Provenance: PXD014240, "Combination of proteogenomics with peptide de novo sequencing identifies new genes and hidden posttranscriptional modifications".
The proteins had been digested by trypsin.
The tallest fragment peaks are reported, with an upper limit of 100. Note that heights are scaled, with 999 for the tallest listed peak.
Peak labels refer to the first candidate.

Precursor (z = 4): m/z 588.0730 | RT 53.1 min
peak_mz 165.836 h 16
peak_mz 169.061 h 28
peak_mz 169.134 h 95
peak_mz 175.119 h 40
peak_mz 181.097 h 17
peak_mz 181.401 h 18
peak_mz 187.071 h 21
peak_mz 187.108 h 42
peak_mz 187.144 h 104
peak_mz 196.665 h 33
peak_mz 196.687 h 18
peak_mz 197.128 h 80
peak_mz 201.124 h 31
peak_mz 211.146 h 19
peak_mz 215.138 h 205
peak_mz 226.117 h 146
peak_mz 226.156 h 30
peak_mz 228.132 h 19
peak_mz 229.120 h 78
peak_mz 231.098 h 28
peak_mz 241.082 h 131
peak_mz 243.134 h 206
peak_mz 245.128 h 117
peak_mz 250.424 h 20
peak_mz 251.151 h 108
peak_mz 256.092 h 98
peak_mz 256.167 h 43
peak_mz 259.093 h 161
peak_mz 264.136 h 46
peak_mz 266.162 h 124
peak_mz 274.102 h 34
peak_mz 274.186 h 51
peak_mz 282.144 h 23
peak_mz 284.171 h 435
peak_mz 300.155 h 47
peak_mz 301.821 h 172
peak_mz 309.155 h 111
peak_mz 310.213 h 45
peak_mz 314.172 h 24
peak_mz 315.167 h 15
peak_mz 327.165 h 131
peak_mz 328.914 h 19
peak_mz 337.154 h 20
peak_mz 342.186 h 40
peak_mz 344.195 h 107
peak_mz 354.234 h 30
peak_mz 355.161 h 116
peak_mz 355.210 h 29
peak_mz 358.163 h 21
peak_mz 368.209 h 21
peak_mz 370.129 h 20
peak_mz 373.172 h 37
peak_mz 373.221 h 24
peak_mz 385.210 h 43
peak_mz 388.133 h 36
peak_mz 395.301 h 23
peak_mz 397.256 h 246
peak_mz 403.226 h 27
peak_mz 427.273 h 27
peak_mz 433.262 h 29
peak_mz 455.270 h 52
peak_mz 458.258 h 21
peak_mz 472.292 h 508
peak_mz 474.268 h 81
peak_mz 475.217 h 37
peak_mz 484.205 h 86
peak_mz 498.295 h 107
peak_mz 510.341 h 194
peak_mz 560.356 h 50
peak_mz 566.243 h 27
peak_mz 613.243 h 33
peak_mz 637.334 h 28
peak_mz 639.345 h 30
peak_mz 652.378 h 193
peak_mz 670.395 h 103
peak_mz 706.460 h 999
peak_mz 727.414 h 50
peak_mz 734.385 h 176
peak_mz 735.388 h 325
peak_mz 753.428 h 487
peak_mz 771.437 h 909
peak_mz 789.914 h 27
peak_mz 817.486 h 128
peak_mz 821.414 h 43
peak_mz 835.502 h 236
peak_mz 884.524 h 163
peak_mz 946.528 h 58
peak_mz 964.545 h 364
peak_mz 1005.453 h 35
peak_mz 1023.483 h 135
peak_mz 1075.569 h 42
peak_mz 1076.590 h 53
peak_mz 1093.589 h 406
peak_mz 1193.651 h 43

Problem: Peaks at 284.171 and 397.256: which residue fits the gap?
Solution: The two peaks differ by 113.085; this matches leucine or isoleucine (L/I), residue mass 113.084.

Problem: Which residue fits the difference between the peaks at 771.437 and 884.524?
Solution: The two peaks differ by 113.087; this matches leucine or isoleucine (L/I), residue mass 113.084.

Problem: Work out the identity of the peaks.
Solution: 169.061: int(EG-H2O), 169.134: int(VP-CO), 187.071: int(EG), 187.108: int(SV), 187.144: int(TI-CO), 197.128: int(VP), 201.124: int(VE-CO), 215.138: int(TI), 226.156: b2, 229.120: int(VE), 231.098: int(EE-CO), 241.082: int(EE-H2O), 243.134: int(IE), 245.128: int(PF), 251.151: int(IH), 256.092: int(EGS-H2O), 259.093: int(EE), 266.162: y2-H2O, 274.102: int(EGS), 282.144: int(PTT-H2O), 284.171: y2, 300.155: int(PTT), 310.213: int(PVI), 344.195: int(PFV), 355.210: b3-H2O, 358.163: int(VEE), 373.172: int(EGSV), 373.221: b3, 388.133: int(EEE), 397.256: y3, 455.270: b4-NH3, 472.292: b4, 474.268: y8-NH3++, 510.341: y4, 560.356: int(PVIIH), 652.378: b6-H2O, 670.395: b6, 706.460: y6, 753.428: b7-H2O, 771.437: b7, 789.914: y14++, 817.486: y7-H2O, 835.502: y7, 884.524: b8, 946.528: y8-H2O, 964.545: y8, 1075.569: y9-H2O, 1093.589: y9

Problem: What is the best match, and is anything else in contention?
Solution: KPFVPTTIEGSVEEEPVIIHK (prob. 99%)